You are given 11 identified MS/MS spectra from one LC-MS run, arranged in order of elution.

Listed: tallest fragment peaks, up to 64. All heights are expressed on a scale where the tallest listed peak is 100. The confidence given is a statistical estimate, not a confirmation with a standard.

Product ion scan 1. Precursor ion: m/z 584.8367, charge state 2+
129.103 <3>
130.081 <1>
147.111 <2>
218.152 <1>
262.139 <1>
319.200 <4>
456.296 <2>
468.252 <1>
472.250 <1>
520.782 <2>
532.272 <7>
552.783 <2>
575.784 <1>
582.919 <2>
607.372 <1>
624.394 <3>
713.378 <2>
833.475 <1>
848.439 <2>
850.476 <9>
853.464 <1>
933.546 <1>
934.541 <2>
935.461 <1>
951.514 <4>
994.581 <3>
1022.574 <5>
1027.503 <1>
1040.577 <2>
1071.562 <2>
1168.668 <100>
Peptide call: VSIRPAPETAK
How sure: very high
Chemical formula: C51H89N15O16; Monoisotopic mass: 1167.6612 Da; Explained intensity: 80%; Bonds covered: 5 of 10; Observed mass: 1167.659 Da
Explained peaks: 129.10 y1-H2O, 147.11 y1, 218.15 y2, 319.20 y3, 456.30 b4, 607.37 b6-NH3, 624.39 b6, 713.38 y7, 850.48 b8, 951.51 b9, 994.58 a10, 1022.57 b10, 1168.67 precursor

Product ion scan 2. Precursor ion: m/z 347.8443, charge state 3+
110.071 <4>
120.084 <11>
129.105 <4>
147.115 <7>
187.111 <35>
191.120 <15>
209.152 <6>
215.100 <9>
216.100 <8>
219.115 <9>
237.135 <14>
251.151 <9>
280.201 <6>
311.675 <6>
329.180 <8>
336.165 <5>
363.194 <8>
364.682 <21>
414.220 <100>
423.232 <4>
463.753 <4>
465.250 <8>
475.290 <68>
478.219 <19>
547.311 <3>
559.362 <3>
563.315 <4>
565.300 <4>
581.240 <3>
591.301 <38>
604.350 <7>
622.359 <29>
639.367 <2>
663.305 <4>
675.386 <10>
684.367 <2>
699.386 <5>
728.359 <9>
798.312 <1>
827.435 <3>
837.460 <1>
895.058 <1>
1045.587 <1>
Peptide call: DVVHIDSEK
How sure: very high
Chemical formula: C44H72N12O17; Monoisotopic mass: 1040.5138 Da; Explained intensity: 55%; Bonds covered: 7 of 8; Observed mass: 1040.511 Da
Explained peaks: 110.07 imm. H, 147.12 y1, 187.11 a2, 215.10 b2, 237.14 internal-VH, 251.15 internal-HI, 363.19 y3, 364.68 y6²⁺, 414.22 y7²⁺, 463.75 y8²⁺, 465.25 internal-VHID, 478.22 y4, 591.30 y5, 728.36 y6, 827.44 y7

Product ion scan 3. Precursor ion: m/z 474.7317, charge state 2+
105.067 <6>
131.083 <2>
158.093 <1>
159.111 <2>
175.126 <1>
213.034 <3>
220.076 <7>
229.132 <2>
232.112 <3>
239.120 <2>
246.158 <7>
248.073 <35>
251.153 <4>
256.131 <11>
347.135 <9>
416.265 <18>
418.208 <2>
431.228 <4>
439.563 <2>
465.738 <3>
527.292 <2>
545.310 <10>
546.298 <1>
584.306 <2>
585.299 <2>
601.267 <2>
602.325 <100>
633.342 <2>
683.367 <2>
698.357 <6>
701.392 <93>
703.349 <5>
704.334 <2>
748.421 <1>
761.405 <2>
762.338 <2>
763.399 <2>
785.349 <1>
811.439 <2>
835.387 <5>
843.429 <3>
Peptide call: SC(cam)VGEGLAR
How sure: very high
Chemical formula: C37H65N13O14S; Monoisotopic mass: 947.4495 Da; Explained intensity: 79%; Bonds covered: 6 of 8; Observed mass: 947.449 Da
Explained peaks: 158.09 y1-NH3, 220.08 a2, 229.13 y2-NH3, 246.16 y2, 248.07 b2, 347.14 b3, 416.27 y4, 431.23 y8²⁺, 465.74 precursor-H2O²⁺, 527.29 y5-H2O, 545.31 y5, 585.30 y6-NH3, 602.33 y6, 701.39 y7, 843.43 y8-H2O

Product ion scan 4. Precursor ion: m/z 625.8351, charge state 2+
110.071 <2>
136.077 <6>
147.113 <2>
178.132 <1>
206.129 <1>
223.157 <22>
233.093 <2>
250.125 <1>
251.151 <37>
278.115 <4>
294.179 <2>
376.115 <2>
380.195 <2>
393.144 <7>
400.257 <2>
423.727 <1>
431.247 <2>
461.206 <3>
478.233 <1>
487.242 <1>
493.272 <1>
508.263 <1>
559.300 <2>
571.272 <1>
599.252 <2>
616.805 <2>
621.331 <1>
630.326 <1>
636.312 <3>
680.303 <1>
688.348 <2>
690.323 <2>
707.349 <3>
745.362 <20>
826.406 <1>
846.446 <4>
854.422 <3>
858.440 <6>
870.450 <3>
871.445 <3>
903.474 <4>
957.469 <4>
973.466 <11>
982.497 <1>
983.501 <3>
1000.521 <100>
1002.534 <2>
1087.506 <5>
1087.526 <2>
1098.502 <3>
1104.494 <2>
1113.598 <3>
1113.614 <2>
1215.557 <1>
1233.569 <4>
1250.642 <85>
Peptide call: HLPGPQQQAFK
How sure: very high
Chemical formula: C57H87N17O15; Monoisotopic mass: 1249.6568 Da; Explained intensity: 48%; Bonds covered: 8 of 10; Observed mass: 1249.656 Da
Explained peaks: 110.07 imm. H, 147.11 y1, 223.16 a2, 251.15 b2, 294.18 y2, 380.20 internal-PGPQ, 423.73 y7²⁺, 493.27 y4, 621.33 y5, 630.33 b6, 636.31 internal-PGPQQQ, 846.45 y7, 903.47 y8, 983.50 y9-NH3, 1000.52 y9, 1087.53 b10-NH3, 1113.60 y10

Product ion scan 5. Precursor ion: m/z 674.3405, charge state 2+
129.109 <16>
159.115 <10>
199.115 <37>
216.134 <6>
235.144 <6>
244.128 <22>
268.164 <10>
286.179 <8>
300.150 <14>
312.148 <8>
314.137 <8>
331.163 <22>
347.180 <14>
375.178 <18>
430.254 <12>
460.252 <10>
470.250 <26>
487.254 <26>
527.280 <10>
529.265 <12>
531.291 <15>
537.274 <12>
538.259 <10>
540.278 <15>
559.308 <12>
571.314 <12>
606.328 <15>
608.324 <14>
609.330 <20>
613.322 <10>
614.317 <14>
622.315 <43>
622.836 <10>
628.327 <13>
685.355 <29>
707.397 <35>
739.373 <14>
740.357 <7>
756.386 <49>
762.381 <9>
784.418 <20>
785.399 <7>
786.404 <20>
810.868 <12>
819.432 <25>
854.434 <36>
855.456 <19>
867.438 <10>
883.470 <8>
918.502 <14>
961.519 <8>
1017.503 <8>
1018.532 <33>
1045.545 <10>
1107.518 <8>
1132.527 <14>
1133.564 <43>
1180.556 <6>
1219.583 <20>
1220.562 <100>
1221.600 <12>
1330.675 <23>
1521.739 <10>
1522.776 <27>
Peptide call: KSDYFVAFSAGR
How sure: high
Chemical formula: C62H90N16O18; Monoisotopic mass: 1346.6619 Da; Explained intensity: 13%; Bonds covered: 6 of 11; Observed mass: 1346.666 Da
Explained peaks: 216.13 b2, 314.14 b3-NH3, 331.16 b3, 537.27 y5, 608.32 y6, 707.40 y7, 740.36 b6, 1017.50 y9, 1132.53 y10, 1219.58 y11

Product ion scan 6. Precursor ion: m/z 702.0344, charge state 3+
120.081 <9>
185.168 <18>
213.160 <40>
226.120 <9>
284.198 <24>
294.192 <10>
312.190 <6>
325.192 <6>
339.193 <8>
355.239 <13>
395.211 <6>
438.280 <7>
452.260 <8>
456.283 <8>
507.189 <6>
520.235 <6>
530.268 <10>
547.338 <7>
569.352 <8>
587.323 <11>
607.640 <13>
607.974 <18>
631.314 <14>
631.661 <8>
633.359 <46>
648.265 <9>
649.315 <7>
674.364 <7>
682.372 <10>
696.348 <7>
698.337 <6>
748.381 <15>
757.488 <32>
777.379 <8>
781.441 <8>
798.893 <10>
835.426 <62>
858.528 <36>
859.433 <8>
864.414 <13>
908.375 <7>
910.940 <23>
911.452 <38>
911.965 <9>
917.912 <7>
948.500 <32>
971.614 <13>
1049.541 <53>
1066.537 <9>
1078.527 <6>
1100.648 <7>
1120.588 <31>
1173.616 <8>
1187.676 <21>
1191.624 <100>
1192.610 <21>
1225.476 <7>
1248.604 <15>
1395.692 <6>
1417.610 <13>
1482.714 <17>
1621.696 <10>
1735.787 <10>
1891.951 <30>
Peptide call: VLAPQISFGLDVSSEEERK
How sure: high
Chemical formula: C92H150N24O32; Monoisotopic mass: 2103.0848 Da; Explained intensity: 24%; Bonds covered: 7 of 18; Observed mass: 2103.081 Da
Explained peaks: 120.08 imm. F, 185.17 a2, 213.16 b2, 284.20 b3, 607.64 y16³⁺, 607.97 y16³⁺ M+1, 696.35 precursor-NH3³⁺, 698.34 y12²⁺, 777.38 y6, 864.41 y7, 910.94 y16²⁺, 1248.60 y11, 1395.69 y12, 1482.71 y13, 1891.95 y17

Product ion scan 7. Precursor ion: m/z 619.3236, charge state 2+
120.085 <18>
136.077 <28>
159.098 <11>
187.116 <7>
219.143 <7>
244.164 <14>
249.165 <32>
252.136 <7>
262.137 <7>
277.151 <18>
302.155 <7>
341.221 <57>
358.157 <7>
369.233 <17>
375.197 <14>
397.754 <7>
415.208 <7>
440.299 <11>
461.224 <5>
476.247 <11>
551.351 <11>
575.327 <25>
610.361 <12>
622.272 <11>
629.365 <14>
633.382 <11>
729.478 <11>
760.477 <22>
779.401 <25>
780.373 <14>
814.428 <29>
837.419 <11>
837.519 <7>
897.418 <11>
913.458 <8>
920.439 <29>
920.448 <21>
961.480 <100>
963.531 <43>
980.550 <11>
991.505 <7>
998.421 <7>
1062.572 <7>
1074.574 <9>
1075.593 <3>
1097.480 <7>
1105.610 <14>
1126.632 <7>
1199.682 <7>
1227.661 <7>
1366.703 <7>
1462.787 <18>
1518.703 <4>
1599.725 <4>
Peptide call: YLFGWMVPPK
How sure: very high
Chemical formula: C63H88N12O12S; Monoisotopic mass: 1236.6365 Da; Explained intensity: 32%; Bonds covered: 5 of 9; Observed mass: 1236.633 Da
Explained peaks: 136.08 imm. Y, 244.16 y2, 277.15 b2, 341.22 y3, 814.43 y7, 897.42 b7, 961.48 y8, 1074.57 y9

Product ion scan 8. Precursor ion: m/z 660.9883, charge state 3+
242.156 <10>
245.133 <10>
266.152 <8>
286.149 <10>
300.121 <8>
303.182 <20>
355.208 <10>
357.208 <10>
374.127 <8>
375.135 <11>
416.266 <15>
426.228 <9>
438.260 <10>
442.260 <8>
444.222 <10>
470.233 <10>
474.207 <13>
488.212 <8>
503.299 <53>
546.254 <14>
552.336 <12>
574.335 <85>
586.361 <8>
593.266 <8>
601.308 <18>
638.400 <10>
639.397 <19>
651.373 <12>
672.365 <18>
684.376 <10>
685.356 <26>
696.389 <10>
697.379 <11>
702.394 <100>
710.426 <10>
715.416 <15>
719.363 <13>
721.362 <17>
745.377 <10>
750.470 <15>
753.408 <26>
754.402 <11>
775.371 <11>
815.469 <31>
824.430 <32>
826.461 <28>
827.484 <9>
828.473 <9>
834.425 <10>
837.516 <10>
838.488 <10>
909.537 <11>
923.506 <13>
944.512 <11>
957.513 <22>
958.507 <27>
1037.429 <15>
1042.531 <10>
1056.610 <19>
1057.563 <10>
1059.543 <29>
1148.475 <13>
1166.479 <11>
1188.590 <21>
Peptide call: SSMSVTSLEDELQASIQR
How sure: very high
Chemical formula: C80H137N23O33S; Monoisotopic mass: 1979.9470 Da; Explained intensity: 47%; Bonds covered: 11 of 17; Observed mass: 1979.943 Da
Explained peaks: 286.15 y2-NH3, 303.18 y2, 375.14 b4-H2O, 416.27 y3, 474.21 b5-H2O, 503.30 y4, 574.34 y5, 593.27 b6, 684.38 y6-H2O, 685.36 y6-NH3, 702.39 y6, 745.38 y13²⁺, 775.37 b8-H2O, 815.47 y7, 944.51 y8, 1037.43 b10, 1042.53 y9-NH3, 1059.54 y9, 1148.48 b11-H2O, 1166.48 b11, 1188.59 y10

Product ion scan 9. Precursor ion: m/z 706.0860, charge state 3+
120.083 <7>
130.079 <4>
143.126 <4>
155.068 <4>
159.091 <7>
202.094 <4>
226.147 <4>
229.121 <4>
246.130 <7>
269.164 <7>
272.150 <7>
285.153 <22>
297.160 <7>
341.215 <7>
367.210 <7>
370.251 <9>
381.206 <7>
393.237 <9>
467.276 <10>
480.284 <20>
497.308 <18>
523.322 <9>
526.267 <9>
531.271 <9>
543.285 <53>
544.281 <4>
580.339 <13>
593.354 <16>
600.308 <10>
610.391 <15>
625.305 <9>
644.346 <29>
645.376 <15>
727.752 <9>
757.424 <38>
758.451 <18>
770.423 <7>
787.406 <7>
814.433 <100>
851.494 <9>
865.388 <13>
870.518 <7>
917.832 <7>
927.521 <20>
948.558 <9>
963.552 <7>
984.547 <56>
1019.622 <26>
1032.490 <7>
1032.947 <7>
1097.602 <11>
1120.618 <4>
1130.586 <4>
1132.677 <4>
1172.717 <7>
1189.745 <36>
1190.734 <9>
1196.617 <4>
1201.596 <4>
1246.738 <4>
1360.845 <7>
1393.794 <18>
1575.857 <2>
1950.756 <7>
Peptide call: IGNLVLLPGAALGIGLTPEAAR
How sure: very high
Chemical formula: C96H166N26O27; Monoisotopic mass: 2115.2416 Da; Explained intensity: 61%; Bonds covered: 11 of 21; Observed mass: 2115.236 Da
Explained peaks: 272.15 y5²⁺, 285.15 b3, 381.21 b4-NH3, 480.28 b5-NH3, 497.31 b5, 526.27 y5-NH3, 543.29 y5, 593.35 b6-NH3, 610.39 b6, 644.35 y6, 757.42 y7, 814.43 y8, 851.49 y18-NH3²⁺, 927.52 y9, 984.55 y10, 1019.62 b11, 1172.72 b13-NH3, 1189.75 b13, 1393.79 y15

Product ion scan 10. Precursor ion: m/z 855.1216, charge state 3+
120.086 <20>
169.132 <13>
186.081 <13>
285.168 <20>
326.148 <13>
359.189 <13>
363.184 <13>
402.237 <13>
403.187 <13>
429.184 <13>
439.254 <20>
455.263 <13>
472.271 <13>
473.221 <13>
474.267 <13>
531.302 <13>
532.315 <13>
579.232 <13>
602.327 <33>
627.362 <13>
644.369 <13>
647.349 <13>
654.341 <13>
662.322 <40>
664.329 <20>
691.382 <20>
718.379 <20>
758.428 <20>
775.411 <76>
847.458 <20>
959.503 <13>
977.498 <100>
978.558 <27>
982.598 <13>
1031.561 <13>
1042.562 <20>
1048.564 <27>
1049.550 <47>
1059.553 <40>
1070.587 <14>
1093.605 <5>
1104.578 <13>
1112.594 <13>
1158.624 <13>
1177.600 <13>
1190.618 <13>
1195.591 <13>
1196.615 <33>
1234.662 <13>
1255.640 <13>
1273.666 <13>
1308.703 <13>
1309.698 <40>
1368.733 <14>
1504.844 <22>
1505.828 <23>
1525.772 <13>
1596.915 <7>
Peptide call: GQVIGFISQEPVLFATTIMENIR
How sure: high
Chemical formula: C116H187N29O34S; Monoisotopic mass: 2562.3516 Da; Explained intensity: 37%; Bonds covered: 9 of 22; Observed mass: 2562.343 Da
Explained peaks: 439.25 internal-EPVL, 455.26 b5, 602.33 b6, 662.32 y5, 775.41 y6, 959.50 y8-H2O, 977.50 y8, 1048.56 y9, 1059.55 b10, 1177.60 y10-H2O, 1195.59 y10, 1308.70 y11, 1368.73 b13, 1504.84 y13

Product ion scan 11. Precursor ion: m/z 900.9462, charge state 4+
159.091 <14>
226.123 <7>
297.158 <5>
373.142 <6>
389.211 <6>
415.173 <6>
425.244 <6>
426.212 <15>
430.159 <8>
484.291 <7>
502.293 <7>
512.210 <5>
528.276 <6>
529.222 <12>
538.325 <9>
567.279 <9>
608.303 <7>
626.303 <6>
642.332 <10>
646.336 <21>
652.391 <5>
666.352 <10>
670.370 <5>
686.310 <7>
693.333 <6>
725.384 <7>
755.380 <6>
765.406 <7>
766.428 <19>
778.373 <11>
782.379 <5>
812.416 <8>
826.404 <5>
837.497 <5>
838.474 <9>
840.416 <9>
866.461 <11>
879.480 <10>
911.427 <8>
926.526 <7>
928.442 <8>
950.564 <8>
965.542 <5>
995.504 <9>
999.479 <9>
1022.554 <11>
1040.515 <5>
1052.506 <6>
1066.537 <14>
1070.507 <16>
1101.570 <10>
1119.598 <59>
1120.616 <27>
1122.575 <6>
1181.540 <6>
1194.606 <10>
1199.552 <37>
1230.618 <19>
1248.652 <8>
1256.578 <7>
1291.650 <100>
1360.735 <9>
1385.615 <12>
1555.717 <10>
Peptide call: LGGDNTQLEAAEWLGLLGDEQVPQAESIVDAFSK
How sure: high
Chemical formula: C158H246N40O56; Monoisotopic mass: 3599.7631 Da; Explained intensity: 45%; Bonds covered: 14 of 33; Observed mass: 3599.756 Da
Explained peaks: 159.09 imm. W, 297.16 internal-PQA, 430.16 internal-GDEQ, 567.28 y5, 646.34 y12²⁺, 666.35 y6, 686.31 b7, 782.38 b8-NH3, 866.46 y8, 911.43 b9-NH3, 928.44 b9, 995.50 y9, 999.48 b10, 1052.51 b11-H2O, 1066.54 y10, 1070.51 b11, 1181.54 b12-H2O, 1194.61 y11, 1199.55 b12, 1291.65 y12, 1385.62 b13, 1555.72 b15

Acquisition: For digestion, trypsin was used.